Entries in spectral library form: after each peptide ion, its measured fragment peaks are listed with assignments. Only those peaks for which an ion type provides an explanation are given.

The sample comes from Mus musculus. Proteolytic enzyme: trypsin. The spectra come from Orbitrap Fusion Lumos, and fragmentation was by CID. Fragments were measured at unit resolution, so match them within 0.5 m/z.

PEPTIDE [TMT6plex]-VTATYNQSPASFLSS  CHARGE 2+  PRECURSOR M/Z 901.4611
329.23:7 <b1>
430.37:6 <b2>
501.35:9 <b3>
602.45:12 <b4>
690.47:6 <y7-H2O>
708.34:47 <y7>
709.41:6 <y7 isotope>
765.49:47 <b5>
766.48:8 <b5 isotope>
777.48:6 <y8-H2O>
795.46:32 <y8>
861.54:19 <b6-H2O>
879.68:36 <b6>
880.52:11 <b6 isotope>
892.72:21 <parent-H2O 2+>
1007.57:53 <b7>
1008.53:13 <b7 isotope>
1037.58:22 <y10>
1038.56:8 <y10 isotope>
1076.53:6 <b8-H2O>
1094.59:100 <b8>
1095.55:13 <b8 isotope>
1200.57:9 <y11>
1262.70:25 <b10>
1301.67:13 <y12>
1349.77:22 <b11>
1350.79:7 <b11 isotope>
1473.72:12 <y14>
1496.83:13 <b12>
1497.83:6 <b12 isotope>
Conf.: confident, 99%

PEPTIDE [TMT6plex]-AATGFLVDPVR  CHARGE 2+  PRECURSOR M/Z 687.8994
301.28:4 <b1>
371.29:66 <y3>
473.38:7 <b3>
530.42:4 <b4>
679.06:27 <parent-H2O 2+>
790.44:9 <b6>
845.36:12 <y7>
846.32:6 <y7 isotope>
889.57:7 <b7>
902.48:5 <y8>
1004.60:100 <b8>
1005.61:18 <b8 isotope>
1200.69:9 <b10>
1201.68:7 <b10 isotope>
Conf.: confident, 99%

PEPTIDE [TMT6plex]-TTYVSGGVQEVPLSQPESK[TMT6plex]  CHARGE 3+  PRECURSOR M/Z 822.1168
345.15:10 <y4 2+>
376.21:6 <y1>
463.36:4 <y2>
557.94:44 <y8 2+>
561.80:5 <b9 2+>
607.27:3 <y9 2+>
626.46:77 <b10 2+>
676.01:79 <b11 2+>
689.39:100 <y4>
690.42:17 <y4 isotope>
694.42:17 <b4>
695.36:4 <b4 isotope>
724.54:7 <b12 2+>
781.20:12 <b13 2+>
799.44:4 <y5-H2O>
888.51:3 <b15 2+>
895.46:4 <b7>
904.49:8 <y6>
905.61:3 <y6 isotope>
994.54:16 <b8>
995.48:3 <b8 isotope>
1097.59:5 <y8-NH3>
1114.65:78 <y8>
1115.65:22 <y8 isotope>
1251.63:9 <b10>
1350.73:68 <b11>
1351.68:33 <b11 isotope>
1776.05:3 <b15>
Conf.: confident, 99%